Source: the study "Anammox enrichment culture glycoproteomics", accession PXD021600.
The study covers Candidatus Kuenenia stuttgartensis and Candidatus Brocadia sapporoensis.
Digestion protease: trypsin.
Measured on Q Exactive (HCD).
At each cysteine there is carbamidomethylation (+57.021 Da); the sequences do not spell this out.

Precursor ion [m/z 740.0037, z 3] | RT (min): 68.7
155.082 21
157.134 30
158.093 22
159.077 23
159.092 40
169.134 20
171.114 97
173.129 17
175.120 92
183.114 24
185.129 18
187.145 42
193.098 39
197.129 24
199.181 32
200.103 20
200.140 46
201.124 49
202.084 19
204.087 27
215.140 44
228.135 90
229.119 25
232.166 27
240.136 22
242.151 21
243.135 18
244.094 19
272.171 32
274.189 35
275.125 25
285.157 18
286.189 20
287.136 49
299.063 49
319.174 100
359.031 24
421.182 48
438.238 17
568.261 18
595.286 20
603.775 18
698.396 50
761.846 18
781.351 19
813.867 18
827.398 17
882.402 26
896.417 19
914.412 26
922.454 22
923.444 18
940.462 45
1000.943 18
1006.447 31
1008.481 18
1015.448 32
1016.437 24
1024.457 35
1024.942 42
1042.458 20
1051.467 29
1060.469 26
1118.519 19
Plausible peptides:
* VAGYSNSSFVIDLQHQDGSR + a calcium ion in place of two protons (+37.947 Da) (site open) (confidence 0.40)
* something unlisted (confidence 0.60)
Labelled peaks: 175.120 = y(1) | 319.174 = y(3) | 940.462 = y(8) | 813.867 = y(14) 2+ | 914.412 = y(16) 2+ | 1024.457 = y(18) 2+ | 171.114 = b(2) | 228.135 = b(3) | 158.093 = y(1)-NH3 | 922.454 = y(8)-H2O | 923.444 = y(8)-NH3 | 761.846 = y(13)-NH3 2+ | 1015.448 = y(18)-H2O 2+ | 200.140 = a(3)